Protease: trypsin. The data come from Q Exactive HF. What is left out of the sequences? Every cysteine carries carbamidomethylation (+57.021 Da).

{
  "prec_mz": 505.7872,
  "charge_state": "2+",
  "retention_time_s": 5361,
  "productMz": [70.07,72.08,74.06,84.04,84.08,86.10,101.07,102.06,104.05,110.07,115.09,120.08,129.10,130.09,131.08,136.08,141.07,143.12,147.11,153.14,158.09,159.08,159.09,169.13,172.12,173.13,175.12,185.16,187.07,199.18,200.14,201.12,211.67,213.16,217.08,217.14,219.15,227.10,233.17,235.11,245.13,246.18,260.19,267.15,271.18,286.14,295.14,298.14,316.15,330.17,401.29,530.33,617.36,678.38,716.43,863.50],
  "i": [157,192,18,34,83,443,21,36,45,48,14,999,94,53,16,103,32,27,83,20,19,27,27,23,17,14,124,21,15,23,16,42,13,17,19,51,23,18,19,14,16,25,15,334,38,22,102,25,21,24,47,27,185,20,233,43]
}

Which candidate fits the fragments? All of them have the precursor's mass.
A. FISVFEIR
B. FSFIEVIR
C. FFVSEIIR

C, namely FFVSEIIR.

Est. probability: 0.99
Interpreted peaks: [(175.12, "y1"), (401.29, "y3"), (530.33, "y4"), (617.36, "y5"), (716.43, "y6"), (863.50, "y7"), (295.14, "b2"), (158.09, "y1-17"), (271.18, "y2-17"), (267.15, "a2"), (217.08, "internal SE"), (298.14, "internal VSE-18"), (316.15, "internal VSE"), (330.17, "internal SEI"), (72.08, "imm. V"), (84.04, "imm. E-18"), (86.10, "imm. L/I"), (102.06, "imm. E"), (120.08, "imm. F")]